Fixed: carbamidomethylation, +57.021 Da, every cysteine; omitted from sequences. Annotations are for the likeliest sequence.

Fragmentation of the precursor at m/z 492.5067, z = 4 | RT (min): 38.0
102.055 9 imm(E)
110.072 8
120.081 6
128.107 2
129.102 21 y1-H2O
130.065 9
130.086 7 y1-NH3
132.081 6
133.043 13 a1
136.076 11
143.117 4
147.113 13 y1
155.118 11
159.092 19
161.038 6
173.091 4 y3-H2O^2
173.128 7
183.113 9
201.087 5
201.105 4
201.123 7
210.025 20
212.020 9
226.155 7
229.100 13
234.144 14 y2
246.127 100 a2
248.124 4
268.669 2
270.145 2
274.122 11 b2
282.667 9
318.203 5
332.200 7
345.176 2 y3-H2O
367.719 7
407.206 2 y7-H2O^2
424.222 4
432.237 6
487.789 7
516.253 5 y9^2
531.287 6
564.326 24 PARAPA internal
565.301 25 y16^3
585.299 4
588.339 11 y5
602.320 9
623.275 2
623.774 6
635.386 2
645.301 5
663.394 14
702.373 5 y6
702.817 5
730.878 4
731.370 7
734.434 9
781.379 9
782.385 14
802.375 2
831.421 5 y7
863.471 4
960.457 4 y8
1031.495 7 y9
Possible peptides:
  CLPARAPAVAEENPKESK - fairly confident, 90%
Modifications: only the fixed ones
Formula: C83H139N25O28S
Monoisotopic mass: 1965.9942 Da
Precursor error: +1.8 ppm
Explained intensity: 47%

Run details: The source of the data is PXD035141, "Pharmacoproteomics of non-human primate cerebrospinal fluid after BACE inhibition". Species sampled: Macaca mulatta. Pharmacoproteomics of rhesus macaque cerebrospinal fluid after a single oral dose of the BACE inhibitor MBI-4 or vehicle, to find in vivo BACE1 substrates. CSF was sampled before dosing and at 12 and 24 h after dosing, with three animals per dose level. CSF (50 µL) digested with LysC and trypsin by FASP, desalted on C18 STAGE tips. 1 µg peptides on EASY-nLC 1000, 50 cm C18 column, 270 min gradient, Q Exactive, top 10 fragmentation, label-free quantification. Conditions of this sample: material: cerebrospinal fluid. The protein sample was treated with trypsin for digestion. Mass spectrometer: Q Exactive. Fragmentation method: HCD.